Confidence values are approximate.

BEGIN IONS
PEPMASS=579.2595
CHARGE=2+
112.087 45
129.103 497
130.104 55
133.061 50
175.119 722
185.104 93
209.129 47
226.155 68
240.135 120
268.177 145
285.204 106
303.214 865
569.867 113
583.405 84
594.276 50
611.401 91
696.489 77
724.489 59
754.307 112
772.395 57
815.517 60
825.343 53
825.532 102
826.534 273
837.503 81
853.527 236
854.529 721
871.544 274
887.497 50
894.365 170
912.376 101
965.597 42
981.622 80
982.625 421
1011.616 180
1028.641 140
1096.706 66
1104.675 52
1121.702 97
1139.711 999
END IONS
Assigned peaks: nothing assigned
Peptide call: none found
Measured neutral mass: 1156.504 Da

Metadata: Sample organism: Caenorhabditis elegans. Sample details: strain: syp-4::ha(ie29); gfp::cosa-1(meIs8); genotype: HA-tagged SYP-4, GFP-tagged COSA-1; material: meiotic nuclei from germline; time: young adult (48 hours after L1); medium: peptone-enriched nematode growth medium with E. coli OP50; treatment: bait: anti-HA antibody (SYP-4::HA); extract: anti-HA immunoprecipitation, in-gel digestion. The proteins were cleaved with chymotrypsin.